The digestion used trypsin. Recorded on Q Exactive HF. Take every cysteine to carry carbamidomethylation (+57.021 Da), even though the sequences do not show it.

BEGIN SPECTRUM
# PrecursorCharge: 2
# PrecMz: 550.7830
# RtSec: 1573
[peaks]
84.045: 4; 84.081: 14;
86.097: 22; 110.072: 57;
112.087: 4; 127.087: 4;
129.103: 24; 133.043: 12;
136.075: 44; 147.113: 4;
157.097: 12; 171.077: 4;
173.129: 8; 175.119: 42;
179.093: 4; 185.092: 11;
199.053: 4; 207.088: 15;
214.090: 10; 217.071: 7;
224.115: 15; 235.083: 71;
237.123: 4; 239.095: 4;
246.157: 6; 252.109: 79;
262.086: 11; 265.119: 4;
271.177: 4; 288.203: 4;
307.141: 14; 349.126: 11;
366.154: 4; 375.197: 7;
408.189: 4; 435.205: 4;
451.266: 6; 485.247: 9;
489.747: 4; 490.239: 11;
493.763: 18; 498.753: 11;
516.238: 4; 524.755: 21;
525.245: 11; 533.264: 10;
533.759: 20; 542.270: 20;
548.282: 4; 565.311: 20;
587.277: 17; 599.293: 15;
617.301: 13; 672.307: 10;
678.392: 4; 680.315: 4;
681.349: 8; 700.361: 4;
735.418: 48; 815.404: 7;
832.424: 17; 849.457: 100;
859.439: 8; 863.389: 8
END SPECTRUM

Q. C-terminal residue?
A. Residue: arginine (R).

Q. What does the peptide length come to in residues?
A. 9 amino acid residues.

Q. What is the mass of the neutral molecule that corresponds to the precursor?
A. 1099.551 Da, from (m/z − 1.00728) × 2.

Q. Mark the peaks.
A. 175.119 [y1 +R]; 288.203 [y2 +L]; 451.266 [y3 +Y]; 565.311 [y4 +N]; 678.392 [y5 +I]; 735.418 [y6 +G]; 849.457 [y7 +N]; 493.763 [y8(2+) +H]; 252.109 [b2 +NH]; 366.154 [b3 +N]; 271.177 [y2-NH3]; 548.282 [y4-NH3]; 832.424 [y7-NH3]; 485.247 [y8-NH3(2+)]; 235.083 [b2-NH3]; 349.126 [b3-NH3]; 224.115 [a2]; 542.270 [precursor-NH3(2+)]; 86.097 [Imm-L/I]; 110.072 [Imm-H]; 112.087 [Imm-R-NH3]; 136.075 [Imm-Y]

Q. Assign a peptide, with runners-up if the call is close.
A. NHNGINYLR (99%)